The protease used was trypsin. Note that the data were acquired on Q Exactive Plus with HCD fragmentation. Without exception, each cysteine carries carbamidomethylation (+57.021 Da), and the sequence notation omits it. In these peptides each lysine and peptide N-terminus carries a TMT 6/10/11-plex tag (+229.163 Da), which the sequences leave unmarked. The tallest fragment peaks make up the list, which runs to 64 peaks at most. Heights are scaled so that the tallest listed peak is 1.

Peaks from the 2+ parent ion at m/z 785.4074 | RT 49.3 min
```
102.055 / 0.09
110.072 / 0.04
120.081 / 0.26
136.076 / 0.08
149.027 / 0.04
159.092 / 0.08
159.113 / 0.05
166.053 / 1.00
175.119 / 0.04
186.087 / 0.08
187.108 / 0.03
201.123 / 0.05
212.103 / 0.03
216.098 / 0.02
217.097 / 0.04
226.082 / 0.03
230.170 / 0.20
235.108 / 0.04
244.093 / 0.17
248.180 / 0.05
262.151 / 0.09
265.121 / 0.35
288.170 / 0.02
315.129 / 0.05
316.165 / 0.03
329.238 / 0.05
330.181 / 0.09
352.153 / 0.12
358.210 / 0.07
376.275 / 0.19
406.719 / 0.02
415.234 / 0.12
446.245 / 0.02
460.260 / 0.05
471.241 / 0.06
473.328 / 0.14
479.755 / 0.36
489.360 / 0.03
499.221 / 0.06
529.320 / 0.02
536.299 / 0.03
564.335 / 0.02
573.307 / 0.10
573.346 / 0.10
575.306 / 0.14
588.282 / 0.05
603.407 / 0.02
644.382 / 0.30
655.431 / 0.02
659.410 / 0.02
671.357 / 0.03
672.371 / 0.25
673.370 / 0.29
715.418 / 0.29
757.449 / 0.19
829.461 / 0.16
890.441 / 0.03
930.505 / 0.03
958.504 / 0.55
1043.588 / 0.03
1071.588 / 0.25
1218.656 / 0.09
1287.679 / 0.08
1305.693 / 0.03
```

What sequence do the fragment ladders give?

The 2+ precursor at m/z 785.4074 corresponds to a neutral mass of 1568.800 Da.

We read the y series from the C-terminus, starting from water plus a proton (19.018):
y1 166.053: +147.035 = M(+15.99)
y2 265.121: +99.068 = V
y3 352.153: +87.032 = S
y4 499.221: +147.068 = F
What remains between the final y ion and the whole peptide (MH+)? 1070.59 = a stretch that the mass alone does not identify

b series, N-terminal end first, starting from the mass of a proton (1.007):
b2 460.260: +459.253 = a mass that would fit E + T, or M + V, after taking off the terminal +229.16
b3 573.346: +113.086 = L/I
b4 644.382: +71.036 = A
b5 715.418: +71.036 = A
b6 829.461: +114.043 = N
b7 958.504: +129.043 = E
b8 1071.588: +113.084 = L/I
b9 1218.656: +147.068 = F
b10 1305.693: +87.037 = S
MH+ minus water minus the last b ion: 246.10 = a mass that would fit M(+15.99) + V

From these steps alone: [459.253 Da]LAANELFSVM[Oxidation]. Any L could be I.

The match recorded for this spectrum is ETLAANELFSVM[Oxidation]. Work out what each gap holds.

459.253 Da is [TMT6plex]-ET, whose residues add up to 459.253.
Peptide mass: 1568.796 Da (calculated).

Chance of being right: 0.99
Annotation:
m/z 166.053: y1
m/z 958.504: b7
m/z 265.121: y2
m/z 644.382: b4
m/z 715.418: b5
m/z 120.081: Imm-F
m/z 1071.588: b8
m/z 230.170: intact tag
m/z 244.093: int. NE
m/z 829.461: b6
m/z 352.153: y3
m/z 573.346: b3
m/z 102.055: Imm-E
m/z 1218.656: b9
m/z 186.087: int. AN
m/z 1287.679: b10-H2O
m/z 499.221: y4
m/z 201.123: y2-CH4SO
m/z 315.129: int. ANE
m/z 159.113: int. SV-CO
m/z 460.260: b2
m/z 217.097: int. FS-H2O
m/z 235.108: int. FS
m/z 930.505: a7
m/z 187.108: int. SV
m/z 226.082: int. NE-H2O
m/z 1305.693: b10
m/z 1043.588: a8
m/z 216.098: int. NE-CO